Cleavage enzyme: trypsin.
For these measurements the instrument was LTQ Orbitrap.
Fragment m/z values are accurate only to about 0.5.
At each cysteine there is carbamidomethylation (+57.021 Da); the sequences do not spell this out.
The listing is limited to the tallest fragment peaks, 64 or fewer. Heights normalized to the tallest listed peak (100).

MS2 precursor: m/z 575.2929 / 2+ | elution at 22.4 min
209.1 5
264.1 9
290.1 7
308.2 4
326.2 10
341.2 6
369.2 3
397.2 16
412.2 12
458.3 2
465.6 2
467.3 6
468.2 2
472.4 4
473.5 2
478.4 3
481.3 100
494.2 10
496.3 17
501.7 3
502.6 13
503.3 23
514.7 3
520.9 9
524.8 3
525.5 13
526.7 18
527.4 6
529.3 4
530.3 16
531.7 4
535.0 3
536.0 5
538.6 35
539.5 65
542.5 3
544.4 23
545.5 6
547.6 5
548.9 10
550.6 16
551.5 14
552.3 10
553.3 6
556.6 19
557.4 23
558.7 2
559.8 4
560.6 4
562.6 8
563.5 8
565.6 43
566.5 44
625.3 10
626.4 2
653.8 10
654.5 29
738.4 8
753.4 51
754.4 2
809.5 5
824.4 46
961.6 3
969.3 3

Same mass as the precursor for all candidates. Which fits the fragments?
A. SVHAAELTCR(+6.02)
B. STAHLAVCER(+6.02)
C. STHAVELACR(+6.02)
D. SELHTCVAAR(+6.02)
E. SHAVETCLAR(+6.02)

Option C: STHAVELACR(+6.02). b and y ions that find a matching peak: 4 for A, 7 for B, 16 for C, 3 for D and 5 for E.

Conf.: confident
Fragment assignments: 341.2 y2+, 412.2 y3+, 525.5 y4+, 654.5 y5+, 753.4 y6+, 824.4 y7+, 961.6 y8+, 481.3 y8++, 326.2 b3+, 397.2 b4+, 496.3 b5+, 625.3 b6+, 738.4 b7+, 809.5 b8+, 969.3 b9+, 308.2 b3-H2O+, 478.4 b5-H2O+, 369.2 a4+, 566.5 prec-H2O++, 626.4 b6+ M+1, 754.4 y6+ M+1